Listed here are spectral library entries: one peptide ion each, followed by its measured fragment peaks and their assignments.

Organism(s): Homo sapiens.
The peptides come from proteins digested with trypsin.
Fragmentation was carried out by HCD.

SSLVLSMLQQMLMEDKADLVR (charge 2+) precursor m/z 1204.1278
m_z: 175.119 ab: 334 id: y1
m_z: 213.160 ab: 85 id: internal LV
m_z: 221.301 ab: 192
m_z: 270.145 ab: 825 id: b3-18
m_z: 274.188 ab: 107 id: y2
m_z: 288.156 ab: 908 id: b3
m_z: 300.193 ab: 150 id: internal SLV
m_z: 332.164 ab: 90 id: internal LSM
m_z: 359.229 ab: 280 id: a4
m_z: 369.214 ab: 155 id: b4-18
m_z: 387.225 ab: 999 id: b4
m_z: 387.271 ab: 613 id: y3
m_z: 394.311 ab: 137
m_z: 412.322 ab: 202
m_z: 430.332 ab: 189
m_z: 448.343 ab: 210
m_z: 456.247 ab: 171
m_z: 472.314 ab: 123 id: a5
m_z: 482.298 ab: 162 id: b5-18
m_z: 488.218 ab: 176
m_z: 500.309 ab: 322 id: b5
m_z: 502.298 ab: 236 id: y4
m_z: 551.319 ab: 93
m_z: 561.374 ab: 174
m_z: 569.330 ab: 240 id: b6-18
m_z: 573.340 ab: 227 id: y5
m_z: 579.383 ab: 215
m_z: 587.286 ab: 342
m_z: 587.340 ab: 255 id: b6
m_z: 597.394 ab: 236
m_z: 615.404 ab: 413
m_z: 682.358 ab: 96
m_z: 700.371 ab: 453 id: b7-18
m_z: 701.431 ab: 666 id: y6
m_z: 718.381 ab: 190 id: b7
m_z: 813.458 ab: 149 id: b8-18
m_z: 816.458 ab: 373 id: y7
m_z: 831.468 ab: 175 id: b8
m_z: 845.437 ab: 162 id: y14^2+
m_z: 910.959 ab: 112 id: y15^2+
m_z: 911.456 ab: 138 id: y15^2+ iso1
m_z: 945.502 ab: 450 id: y8
m_z: 954.471 ab: 194 id: y16^2+
m_z: 959.529 ab: 103 id: b9
m_z: 1011.015 ab: 242 id: y17^2+
m_z: 1060.544 ab: 124 id: y18^2+
m_z: 1076.542 ab: 756 id: y9
m_z: 1087.587 ab: 151 id: b10
m_z: 1189.627 ab: 626 id: y10
m_z: 1195.117 ab: 105 id: parent-18^2+
m_z: 1195.619 ab: 198 id: parent-17^2+
m_z: 1218.623 ab: 141 id: b11
m_z: 1320.668 ab: 666 id: y11
m_z: 1431.697 ab: 176 id: y12-17
m_z: 1448.725 ab: 584 id: y12
m_z: 1505.815 ab: 109
m_z: 1559.760 ab: 239 id: y13-17
m_z: 1576.788 ab: 640 id: y13
m_z: 1638.909 ab: 87
m_z: 1639.913 ab: 96
m_z: 1689.870 ab: 442 id: y14
m_z: 1820.912 ab: 195 id: y15
m_z: 1907.947 ab: 417 id: y16
m_z: 2021.020 ab: 217 id: y17
Posterior probability: 99%

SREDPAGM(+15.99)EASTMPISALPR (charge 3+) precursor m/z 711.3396
m_z: 101.071 ab: 27
m_z: 102.055 ab: 44 id: imm(E)
m_z: 104.053 ab: 92 id: imm(M)
m_z: 110.072 ab: 33
m_z: 120.081 ab: 56
m_z: 129.102 ab: 91
m_z: 130.086 ab: 26
m_z: 133.043 ab: 32
m_z: 136.076 ab: 81
m_z: 147.113 ab: 71
m_z: 159.091 ab: 39
m_z: 171.076 ab: 30
m_z: 173.128 ab: 24
m_z: 175.119 ab: 53 id: y1
m_z: 183.149 ab: 101 id: internal PI-28
m_z: 185.165 ab: 25
m_z: 205.064 ab: 29 id: internal GM(+15.99)
m_z: 211.144 ab: 51 id: internal PI
m_z: 214.118 ab: 35
m_z: 217.137 ab: 94
m_z: 221.397 ab: 74
m_z: 255.145 ab: 33 id: y2-17
m_z: 270.108 ab: 23
m_z: 272.173 ab: 84 id: y2
m_z: 277.085 ab: 37 id: internal M(+15.99)E
m_z: 327.203 ab: 29
m_z: 334.106 ab: 49 id: internal GM(+15.99)E
m_z: 357.163 ab: 35 id: b7^2+
m_z: 377.234 ab: 153 id: y7^2+
m_z: 385.255 ab: 29 id: y3
m_z: 398.682 ab: 26
m_z: 430.682 ab: 143 id: b8^2+
m_z: 456.291 ab: 52 id: y4
m_z: 488.210 ab: 142 id: b4
m_z: 495.202 ab: 178 id: b9^2+
m_z: 498.721 ab: 45
m_z: 502.196 ab: 33 id: internal PAGM(+15.99)E
m_z: 530.721 ab: 149 id: b10^2+
m_z: 543.325 ab: 225 id: y5
m_z: 565.234 ab: 30 id: b11-18^2+
m_z: 574.237 ab: 28 id: b11^2+
m_z: 615.751 ab: 37 id: b12-18^2+
m_z: 656.299 ab: 105 id: b6
m_z: 656.407 ab: 92 id: y6
m_z: 713.320 ab: 120 id: b7
m_z: 735.343 ab: 29
m_z: 753.460 ab: 999 id: y7
m_z: 860.353 ab: 75 id: b8
m_z: 882.414 ab: 26
m_z: 884.501 ab: 131 id: y8
m_z: 981.455 ab: 25
m_z: 985.549 ab: 81 id: y9
m_z: 989.397 ab: 79 id: b9
m_z: 996.433 ab: 25 id: b10-64
m_z: 1036.561 ab: 59
m_z: 1045.465 ab: 27
m_z: 1060.433 ab: 71 id: b10
m_z: 1072.580 ab: 176 id: y10
m_z: 1123.502 ab: 54
m_z: 1143.624 ab: 39 id: y11
m_z: 1147.471 ab: 26 id: b11
m_z: 1230.503 ab: 49 id: b12-18
m_z: 1248.511 ab: 52 id: b12
m_z: 1379.556 ab: 55 id: b13
Posterior probability: 99%

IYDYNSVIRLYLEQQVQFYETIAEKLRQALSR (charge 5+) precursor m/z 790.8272
m_z: 120.081 ab: 122 id: imm(F)
m_z: 129.066 ab: 45
m_z: 136.076 ab: 654 id: imm(Y)
m_z: 228.135 ab: 69 id: internal QV
m_z: 240.098 ab: 127
m_z: 243.134 ab: 50 id: internal LE
m_z: 249.161 ab: 757 id: a2
m_z: 251.103 ab: 152 id: internal YD-28
m_z: 257.125 ab: 79 id: internal QQ
m_z: 258.107 ab: 56
m_z: 277.156 ab: 282 id: b2
m_z: 279.098 ab: 110 id: internal YD
m_z: 368.157 ab: 60
m_z: 371.192 ab: 47 id: internal LEQ
m_z: 392.183 ab: 205 id: b3
m_z: 562.794 ab: 82 id: b9^2+
m_z: 586.352 ab: 132 id: y10^2+
m_z: 609.342 ab: 69
m_z: 619.336 ab: 76 id: b10^2+
m_z: 642.897 ab: 74 id: y11^2+
m_z: 645.688 ab: 103
m_z: 646.019 ab: 161
m_z: 651.696 ab: 46 id: y16^3+
m_z: 693.416 ab: 233 id: y12^2+
m_z: 700.867 ab: 54 id: b11^2+
m_z: 721.731 ab: 67
m_z: 748.915 ab: 45
m_z: 749.429 ab: 51 id: y13-17^2+
m_z: 757.936 ab: 375 id: y13^2+
m_z: 759.431 ab: 51
m_z: 764.417 ab: 118
m_z: 811.918 ab: 71
m_z: 821.920 ab: 45
m_z: 822.439 ab: 51
m_z: 839.470 ab: 643 id: y14^2+
m_z: 886.457 ab: 51
m_z: 886.972 ab: 47
m_z: 913.005 ab: 814 id: y15^2+
m_z: 949.991 ab: 57 id: b15^2+
m_z: 950.488 ab: 85 id: b15^2+ iso1
m_z: 961.513 ab: 61
m_z: 968.025 ab: 86 id: y16-18^2+
m_z: 968.523 ab: 307 id: y16-17^2+
m_z: 977.034 ab: 999 id: y16^2+
m_z: 1009.554 ab: 55
m_z: 1026.570 ab: 435 id: y17^2+
m_z: 1032.582 ab: 63 id: y25^3+
m_z: 1066.255 ab: 50
m_z: 1082.089 ab: 72 id: y18-17^2+
m_z: 1090.600 ab: 145 id: y18^2+
m_z: 1091.099 ab: 237 id: y18^2+ iso1
m_z: 1094.614 ab: 61 id: y27^3+
m_z: 1124.577 ab: 158 id: b9
m_z: 1127.270 ab: 46
m_z: 1132.646 ab: 45
m_z: 1132.959 ab: 130
m_z: 1133.607 ab: 89
m_z: 1146.117 ab: 45 id: y19-17^2+
m_z: 1154.633 ab: 86 id: y19^2+
m_z: 1156.116 ab: 46
m_z: 1219.662 ab: 89 id: b10-18
m_z: 1237.661 ab: 167 id: b10
m_z: 1366.698 ab: 116
m_z: 1400.738 ab: 105 id: b11
Posterior probability: 98%

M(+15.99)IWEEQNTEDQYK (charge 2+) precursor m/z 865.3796
m_z: 135.299 ab: 41
m_z: 142.619 ab: 57
m_z: 147.114 ab: 91 id: y1
m_z: 156.438 ab: 44
m_z: 159.094 ab: 72 id: imm(W)
m_z: 161.829 ab: 50
m_z: 169.135 ab: 89
m_z: 174.068 ab: 66
m_z: 217.139 ab: 91
m_z: 233.134 ab: 999 id: a2
m_z: 261.129 ab: 816 id: b2
m_z: 280.338 ab: 57
m_z: 310.180 ab: 253 id: y2
m_z: 316.130 ab: 68 id: internal WE
m_z: 343.401 ab: 71
m_z: 397.607 ab: 148
m_z: 438.240 ab: 89 id: y3
m_z: 447.212 ab: 435 id: b3
m_z: 476.458 ab: 68
m_z: 496.992 ab: 163
m_z: 553.269 ab: 132 id: y4
m_z: 576.255 ab: 382 id: b4
m_z: 682.310 ab: 115 id: y5
m_z: 705.302 ab: 100 id: b5
m_z: 726.812 ab: 116 id: y11-17^2+
m_z: 735.324 ab: 439 id: y11^2+
m_z: 742.810 ab: 272
m_z: 744.954 ab: 78
m_z: 783.358 ab: 308 id: y6
m_z: 802.449 ab: 93
m_z: 833.382 ab: 160 id: parent-64^2+
m_z: 846.484 ab: 98
m_z: 856.378 ab: 96 id: parent-18^2+
m_z: 856.871 ab: 545 id: parent-17^2+
m_z: 897.404 ab: 309 id: y7
m_z: 1025.468 ab: 402 id: y8
m_z: 1154.503 ab: 613 id: y9
m_z: 1283.553 ab: 551 id: y10
m_z: 1469.635 ab: 935 id: y11
m_z: 1742.726 ab: 99
Posterior probability: 99%